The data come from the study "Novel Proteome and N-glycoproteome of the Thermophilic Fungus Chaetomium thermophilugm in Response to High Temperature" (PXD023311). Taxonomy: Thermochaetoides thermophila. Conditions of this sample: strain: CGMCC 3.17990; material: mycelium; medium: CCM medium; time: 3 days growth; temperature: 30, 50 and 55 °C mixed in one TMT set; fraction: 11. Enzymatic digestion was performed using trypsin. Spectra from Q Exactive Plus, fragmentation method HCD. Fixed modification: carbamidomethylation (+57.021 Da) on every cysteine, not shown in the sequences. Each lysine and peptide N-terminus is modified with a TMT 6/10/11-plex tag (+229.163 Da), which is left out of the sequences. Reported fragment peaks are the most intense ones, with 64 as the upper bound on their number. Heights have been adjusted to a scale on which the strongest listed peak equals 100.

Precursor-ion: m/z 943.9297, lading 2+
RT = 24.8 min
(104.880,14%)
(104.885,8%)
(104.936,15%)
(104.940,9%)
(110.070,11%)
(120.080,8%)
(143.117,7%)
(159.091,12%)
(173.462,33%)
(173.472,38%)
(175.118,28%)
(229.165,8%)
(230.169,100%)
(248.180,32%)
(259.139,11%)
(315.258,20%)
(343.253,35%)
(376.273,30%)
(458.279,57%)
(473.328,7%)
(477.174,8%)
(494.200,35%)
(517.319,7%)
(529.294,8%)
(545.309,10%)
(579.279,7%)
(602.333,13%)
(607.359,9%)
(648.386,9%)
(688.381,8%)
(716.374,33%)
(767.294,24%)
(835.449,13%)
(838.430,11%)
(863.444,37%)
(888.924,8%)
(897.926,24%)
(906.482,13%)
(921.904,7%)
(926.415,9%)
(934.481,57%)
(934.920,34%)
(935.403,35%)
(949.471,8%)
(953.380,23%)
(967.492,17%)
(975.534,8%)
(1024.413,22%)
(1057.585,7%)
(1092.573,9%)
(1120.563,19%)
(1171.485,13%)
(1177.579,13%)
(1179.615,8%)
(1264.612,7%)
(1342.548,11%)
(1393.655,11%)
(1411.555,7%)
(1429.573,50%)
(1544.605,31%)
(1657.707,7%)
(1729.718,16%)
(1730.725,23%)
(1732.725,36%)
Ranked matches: not identified